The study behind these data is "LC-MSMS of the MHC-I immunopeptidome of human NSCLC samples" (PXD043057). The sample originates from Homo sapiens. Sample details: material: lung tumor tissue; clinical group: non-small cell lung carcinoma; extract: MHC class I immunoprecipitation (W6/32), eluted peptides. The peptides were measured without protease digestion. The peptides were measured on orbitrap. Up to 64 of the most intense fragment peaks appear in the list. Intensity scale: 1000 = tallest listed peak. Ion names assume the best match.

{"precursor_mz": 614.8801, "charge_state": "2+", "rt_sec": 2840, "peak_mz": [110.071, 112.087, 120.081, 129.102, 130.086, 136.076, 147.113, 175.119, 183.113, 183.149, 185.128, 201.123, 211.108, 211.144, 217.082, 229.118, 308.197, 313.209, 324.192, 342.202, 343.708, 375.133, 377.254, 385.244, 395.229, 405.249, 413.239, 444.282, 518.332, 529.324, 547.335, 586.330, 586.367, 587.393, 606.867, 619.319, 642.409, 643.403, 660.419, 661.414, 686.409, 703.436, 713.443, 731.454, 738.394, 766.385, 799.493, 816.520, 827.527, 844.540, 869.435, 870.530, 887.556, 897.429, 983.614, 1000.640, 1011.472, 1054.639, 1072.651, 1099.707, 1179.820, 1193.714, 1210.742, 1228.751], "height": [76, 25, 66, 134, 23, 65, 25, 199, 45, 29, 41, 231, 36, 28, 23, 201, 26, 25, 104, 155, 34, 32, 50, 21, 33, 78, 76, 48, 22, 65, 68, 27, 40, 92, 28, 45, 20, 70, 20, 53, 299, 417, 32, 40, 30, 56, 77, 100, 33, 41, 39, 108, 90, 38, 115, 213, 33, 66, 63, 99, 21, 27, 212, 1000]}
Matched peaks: y1 175.119 | y5 703.436 | y6 816.520 | y7 887.556 | y7(2+) 444.282 | y8 1000.640 | y9 1099.707 | b2 229.118 | b3 342.202 | b4 413.239 | b9 1054.639 | y2-18 313.209 | y5-17 686.409 | y5-17(2+) 343.708 | y6-17 799.493 | y7-17 870.530 | y8-17 983.614 | b2-18 211.108 | b3-18 324.192 | b4-18 395.229 | a2 201.123 | a4 385.244 | precursor 1228.751 | internal LP-28 183.149 | internal LA 185.128 | internal LP 211.144 | internal PFKR 529.324 | imm(R-17) 112.087 | imm(F) 120.081
Candidates:
  EVLALPFKRR 99%
Mods: none; Molecular formula: C57H97N17O13; Explained intensity: 70%; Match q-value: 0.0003; Observed mass: 1227.746 Da; Residues whose order the peaks leave open: P6-R9